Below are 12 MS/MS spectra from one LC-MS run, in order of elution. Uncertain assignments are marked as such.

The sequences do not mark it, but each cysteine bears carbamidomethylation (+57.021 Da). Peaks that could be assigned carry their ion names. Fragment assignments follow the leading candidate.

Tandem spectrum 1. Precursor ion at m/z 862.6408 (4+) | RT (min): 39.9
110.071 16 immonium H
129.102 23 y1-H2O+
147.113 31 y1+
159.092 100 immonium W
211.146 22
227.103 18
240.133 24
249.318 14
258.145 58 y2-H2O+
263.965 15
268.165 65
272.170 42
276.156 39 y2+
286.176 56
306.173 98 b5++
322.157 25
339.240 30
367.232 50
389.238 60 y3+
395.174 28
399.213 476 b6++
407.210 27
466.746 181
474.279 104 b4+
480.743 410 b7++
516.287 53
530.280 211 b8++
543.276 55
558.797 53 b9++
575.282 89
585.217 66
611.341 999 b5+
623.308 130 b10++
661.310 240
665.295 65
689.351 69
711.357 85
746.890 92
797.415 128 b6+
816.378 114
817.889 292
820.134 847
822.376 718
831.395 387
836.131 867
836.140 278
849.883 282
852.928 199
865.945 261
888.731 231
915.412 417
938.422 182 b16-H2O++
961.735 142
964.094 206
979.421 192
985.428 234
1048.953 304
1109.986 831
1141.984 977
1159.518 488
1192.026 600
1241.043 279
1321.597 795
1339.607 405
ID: RAFVHWYVGEGM[Oxidation]EEGEFCEAREDIAALEK via the M+3 peak (good, 90%)
Chemical formula: C151H222N40O49S2
Theoretical neutral mass: 3443.5551 Da
Share of listed intensity explained: 21%
Bond coverage: 10 of 28
Taxon: Bos taurus

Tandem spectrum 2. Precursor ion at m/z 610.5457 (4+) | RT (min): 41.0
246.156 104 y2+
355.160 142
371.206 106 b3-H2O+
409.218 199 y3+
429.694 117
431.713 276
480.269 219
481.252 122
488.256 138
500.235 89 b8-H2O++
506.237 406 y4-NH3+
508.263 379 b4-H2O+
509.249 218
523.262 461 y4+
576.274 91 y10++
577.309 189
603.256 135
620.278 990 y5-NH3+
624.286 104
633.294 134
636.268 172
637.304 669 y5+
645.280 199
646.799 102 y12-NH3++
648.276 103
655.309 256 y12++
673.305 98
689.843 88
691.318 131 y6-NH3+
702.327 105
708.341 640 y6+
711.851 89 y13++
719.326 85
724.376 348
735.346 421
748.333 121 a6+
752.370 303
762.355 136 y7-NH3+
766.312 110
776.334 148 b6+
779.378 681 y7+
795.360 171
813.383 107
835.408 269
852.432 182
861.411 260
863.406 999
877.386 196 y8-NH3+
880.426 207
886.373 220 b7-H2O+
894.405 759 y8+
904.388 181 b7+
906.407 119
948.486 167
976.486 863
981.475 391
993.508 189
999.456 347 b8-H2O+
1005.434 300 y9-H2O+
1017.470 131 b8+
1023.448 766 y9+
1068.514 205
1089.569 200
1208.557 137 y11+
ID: QLFHPEQLITGKEDAANNYAR with an aluminium ion in place of three protons (+23.958 Da); the site is not settled (good, 90%)

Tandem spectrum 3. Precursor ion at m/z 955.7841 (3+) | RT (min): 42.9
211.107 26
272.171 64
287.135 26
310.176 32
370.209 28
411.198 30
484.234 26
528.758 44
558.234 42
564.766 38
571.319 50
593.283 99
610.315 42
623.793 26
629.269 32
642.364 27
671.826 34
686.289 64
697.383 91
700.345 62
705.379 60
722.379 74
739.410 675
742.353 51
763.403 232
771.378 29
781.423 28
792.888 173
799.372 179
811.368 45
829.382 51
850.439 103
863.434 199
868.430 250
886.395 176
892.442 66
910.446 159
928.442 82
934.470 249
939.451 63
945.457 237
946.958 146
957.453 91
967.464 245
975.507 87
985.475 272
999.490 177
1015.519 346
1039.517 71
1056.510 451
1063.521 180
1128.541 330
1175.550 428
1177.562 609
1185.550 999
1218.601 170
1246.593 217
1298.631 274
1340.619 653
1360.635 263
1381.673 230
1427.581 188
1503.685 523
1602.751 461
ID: no reliable match

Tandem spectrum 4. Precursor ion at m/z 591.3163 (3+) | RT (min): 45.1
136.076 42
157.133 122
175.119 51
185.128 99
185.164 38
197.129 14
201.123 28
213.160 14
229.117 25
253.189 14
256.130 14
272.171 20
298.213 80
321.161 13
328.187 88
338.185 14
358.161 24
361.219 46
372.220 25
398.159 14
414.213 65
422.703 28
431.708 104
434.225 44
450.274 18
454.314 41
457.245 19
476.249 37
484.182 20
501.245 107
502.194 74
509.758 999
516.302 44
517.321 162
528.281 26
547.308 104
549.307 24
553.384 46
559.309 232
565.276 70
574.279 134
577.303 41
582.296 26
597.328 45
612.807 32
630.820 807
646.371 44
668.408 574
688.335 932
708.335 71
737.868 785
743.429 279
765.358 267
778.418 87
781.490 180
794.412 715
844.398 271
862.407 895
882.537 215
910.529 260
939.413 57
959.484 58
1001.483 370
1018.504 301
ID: no confident match

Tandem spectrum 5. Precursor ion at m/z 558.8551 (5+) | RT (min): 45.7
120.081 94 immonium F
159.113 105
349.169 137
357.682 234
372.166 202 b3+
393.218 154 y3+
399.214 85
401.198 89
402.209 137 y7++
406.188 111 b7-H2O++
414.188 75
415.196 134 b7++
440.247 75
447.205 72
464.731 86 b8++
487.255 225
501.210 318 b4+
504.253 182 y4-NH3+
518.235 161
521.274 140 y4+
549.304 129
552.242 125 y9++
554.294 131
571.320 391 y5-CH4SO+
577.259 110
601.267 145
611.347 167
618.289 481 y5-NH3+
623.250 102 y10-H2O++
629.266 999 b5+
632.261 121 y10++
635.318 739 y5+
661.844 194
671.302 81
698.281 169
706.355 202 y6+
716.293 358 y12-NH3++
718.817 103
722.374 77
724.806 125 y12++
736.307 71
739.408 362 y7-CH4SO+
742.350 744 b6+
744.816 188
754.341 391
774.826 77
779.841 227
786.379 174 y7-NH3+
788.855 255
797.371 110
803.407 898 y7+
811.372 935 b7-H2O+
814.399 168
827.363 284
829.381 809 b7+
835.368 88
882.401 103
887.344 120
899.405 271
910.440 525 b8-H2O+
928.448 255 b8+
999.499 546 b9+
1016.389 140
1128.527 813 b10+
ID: AYHEQLSVAEITNACFEPANQM[Oxidation]VK with an aluminium ion in place of three protons (+23.958 Da); the site is not settled (good, 90%)

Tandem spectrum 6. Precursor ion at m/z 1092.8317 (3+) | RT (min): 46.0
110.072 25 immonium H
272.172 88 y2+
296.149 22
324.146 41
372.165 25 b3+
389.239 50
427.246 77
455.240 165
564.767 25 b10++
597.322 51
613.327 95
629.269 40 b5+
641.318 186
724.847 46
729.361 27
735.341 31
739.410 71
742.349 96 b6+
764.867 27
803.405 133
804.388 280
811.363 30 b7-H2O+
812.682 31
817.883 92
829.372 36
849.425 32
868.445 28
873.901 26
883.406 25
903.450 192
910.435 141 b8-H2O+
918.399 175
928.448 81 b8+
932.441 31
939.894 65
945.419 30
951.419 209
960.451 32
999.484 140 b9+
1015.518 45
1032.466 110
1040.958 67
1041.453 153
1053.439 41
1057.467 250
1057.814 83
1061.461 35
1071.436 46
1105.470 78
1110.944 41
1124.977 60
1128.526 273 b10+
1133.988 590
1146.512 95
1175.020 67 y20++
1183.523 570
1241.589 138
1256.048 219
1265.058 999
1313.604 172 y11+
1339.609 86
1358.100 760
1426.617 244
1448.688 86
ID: AYHEQLSVAEITNACFEPANQM[Oxidation]VKCD[Dehydrated]PR (speculative, 30%)

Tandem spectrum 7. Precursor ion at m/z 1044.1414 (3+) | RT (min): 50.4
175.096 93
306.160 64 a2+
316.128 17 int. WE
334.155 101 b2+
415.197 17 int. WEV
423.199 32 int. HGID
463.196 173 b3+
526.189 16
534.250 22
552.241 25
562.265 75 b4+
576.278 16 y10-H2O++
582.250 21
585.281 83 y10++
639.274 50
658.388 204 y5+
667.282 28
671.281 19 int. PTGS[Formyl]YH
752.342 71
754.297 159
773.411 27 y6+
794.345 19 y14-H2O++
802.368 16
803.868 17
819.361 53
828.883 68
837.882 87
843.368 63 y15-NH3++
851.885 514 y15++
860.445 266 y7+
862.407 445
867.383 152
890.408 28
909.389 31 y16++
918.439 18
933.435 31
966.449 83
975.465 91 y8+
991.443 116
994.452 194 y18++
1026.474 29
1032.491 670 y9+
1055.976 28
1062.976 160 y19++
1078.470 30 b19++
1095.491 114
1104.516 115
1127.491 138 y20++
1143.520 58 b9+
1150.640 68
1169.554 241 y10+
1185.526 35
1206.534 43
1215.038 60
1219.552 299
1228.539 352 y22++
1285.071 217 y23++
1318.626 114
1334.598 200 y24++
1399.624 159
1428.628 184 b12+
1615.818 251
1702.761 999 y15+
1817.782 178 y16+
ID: FWEVISDEHGIDPTGS[Formyl]YHGDSDLQLER (tentative, 55%); alternatively FWEVISDEHGIDPT[Formyl]GSYHGDSDLQLER (speculative, 30%)
The fragments leave the site open.

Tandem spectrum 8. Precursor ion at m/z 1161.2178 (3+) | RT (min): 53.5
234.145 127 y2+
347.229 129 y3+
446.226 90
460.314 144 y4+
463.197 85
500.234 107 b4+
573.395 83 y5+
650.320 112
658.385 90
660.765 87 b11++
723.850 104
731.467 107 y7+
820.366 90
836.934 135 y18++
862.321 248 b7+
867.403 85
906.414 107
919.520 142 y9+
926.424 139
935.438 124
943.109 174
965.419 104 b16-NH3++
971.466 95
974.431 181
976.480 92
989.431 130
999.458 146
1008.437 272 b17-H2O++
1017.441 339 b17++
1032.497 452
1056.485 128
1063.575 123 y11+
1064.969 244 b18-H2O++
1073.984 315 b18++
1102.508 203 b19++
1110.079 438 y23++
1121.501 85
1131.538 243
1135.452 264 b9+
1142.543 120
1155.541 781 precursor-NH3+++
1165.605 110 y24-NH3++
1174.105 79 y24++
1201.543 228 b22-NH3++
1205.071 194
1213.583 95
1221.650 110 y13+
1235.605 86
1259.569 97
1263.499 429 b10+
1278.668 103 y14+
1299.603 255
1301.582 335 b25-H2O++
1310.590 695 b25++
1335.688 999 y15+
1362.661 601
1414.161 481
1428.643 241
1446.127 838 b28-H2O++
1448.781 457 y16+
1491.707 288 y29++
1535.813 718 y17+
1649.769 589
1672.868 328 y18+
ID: [Acetyl]-KEAESCDCLQGFQLTHSLGGGTGSGMGTLLISK (fair, 80%)

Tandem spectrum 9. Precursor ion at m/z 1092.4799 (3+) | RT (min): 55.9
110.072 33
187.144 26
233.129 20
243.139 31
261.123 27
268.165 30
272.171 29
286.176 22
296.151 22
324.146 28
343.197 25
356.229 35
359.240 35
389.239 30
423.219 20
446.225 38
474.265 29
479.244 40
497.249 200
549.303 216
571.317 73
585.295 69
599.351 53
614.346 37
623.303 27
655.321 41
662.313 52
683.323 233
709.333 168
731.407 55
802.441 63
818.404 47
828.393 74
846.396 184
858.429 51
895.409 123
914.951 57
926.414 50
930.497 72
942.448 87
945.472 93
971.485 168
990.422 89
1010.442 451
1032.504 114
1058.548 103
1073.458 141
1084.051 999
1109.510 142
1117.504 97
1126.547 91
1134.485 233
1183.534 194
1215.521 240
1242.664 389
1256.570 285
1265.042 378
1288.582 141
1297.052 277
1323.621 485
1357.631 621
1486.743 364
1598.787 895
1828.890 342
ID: no confident match

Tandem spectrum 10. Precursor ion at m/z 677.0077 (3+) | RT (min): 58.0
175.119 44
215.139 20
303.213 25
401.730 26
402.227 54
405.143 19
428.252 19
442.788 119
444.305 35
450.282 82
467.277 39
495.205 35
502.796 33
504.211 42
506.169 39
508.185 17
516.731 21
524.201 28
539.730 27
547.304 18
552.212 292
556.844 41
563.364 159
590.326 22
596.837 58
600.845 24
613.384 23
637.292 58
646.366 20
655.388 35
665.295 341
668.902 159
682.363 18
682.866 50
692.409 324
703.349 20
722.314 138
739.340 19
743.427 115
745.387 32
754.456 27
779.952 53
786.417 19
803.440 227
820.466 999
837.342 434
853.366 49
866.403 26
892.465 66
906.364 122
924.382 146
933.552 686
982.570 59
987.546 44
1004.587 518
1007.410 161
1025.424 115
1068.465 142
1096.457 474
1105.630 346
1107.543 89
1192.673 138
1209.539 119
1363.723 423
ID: not identified

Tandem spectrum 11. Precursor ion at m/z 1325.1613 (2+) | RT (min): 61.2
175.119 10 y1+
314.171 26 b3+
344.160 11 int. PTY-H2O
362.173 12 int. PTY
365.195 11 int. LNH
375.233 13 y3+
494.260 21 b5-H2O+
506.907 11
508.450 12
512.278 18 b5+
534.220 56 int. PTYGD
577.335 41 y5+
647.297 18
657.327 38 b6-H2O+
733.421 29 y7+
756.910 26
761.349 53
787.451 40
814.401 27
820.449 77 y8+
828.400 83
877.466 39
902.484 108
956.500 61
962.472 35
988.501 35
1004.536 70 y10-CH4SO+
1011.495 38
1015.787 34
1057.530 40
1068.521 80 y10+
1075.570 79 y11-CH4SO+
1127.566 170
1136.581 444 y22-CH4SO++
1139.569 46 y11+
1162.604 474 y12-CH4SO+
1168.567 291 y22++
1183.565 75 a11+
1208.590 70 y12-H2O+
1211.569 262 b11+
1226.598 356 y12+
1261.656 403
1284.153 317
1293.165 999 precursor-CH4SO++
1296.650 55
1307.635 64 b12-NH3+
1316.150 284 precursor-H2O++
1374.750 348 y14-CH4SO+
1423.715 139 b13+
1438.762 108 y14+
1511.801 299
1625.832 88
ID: [Formyl]-LATPTYGDLNHLVSATM[Oxidation]SGVTTSLR (speculative, 25%); alternatively LAT[Formyl]PTYGDLNHLVSATM[Oxidation]SGVTTSLR (speculative, 10%)
The fragments leave the site open.

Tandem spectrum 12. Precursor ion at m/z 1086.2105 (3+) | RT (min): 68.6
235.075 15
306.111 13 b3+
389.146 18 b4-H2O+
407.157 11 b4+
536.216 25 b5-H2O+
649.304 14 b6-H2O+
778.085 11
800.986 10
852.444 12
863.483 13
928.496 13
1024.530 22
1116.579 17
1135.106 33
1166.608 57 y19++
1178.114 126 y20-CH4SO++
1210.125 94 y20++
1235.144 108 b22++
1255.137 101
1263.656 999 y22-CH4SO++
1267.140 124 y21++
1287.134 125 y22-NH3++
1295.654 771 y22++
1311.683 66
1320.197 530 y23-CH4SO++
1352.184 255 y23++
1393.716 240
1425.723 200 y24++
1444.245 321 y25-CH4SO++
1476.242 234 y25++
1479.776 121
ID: MSSTFIGNSTAIQELFKRISEQFTAM[Oxidation]FR (tentative, 55%); alternatively M[Dioxidation]AATFIGNSTAIQELFKRISEQFTAM[Oxidation]FR (speculative, 35%)
Another sequence also explains some of the peaks.

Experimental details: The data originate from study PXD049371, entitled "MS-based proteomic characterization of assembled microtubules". Sampled organism(s): Bos taurus. The sample: material: purified brain tubulin; treatment: none (purified tubulin). Digest: trypsin. Instrument used: Q Exactive HF.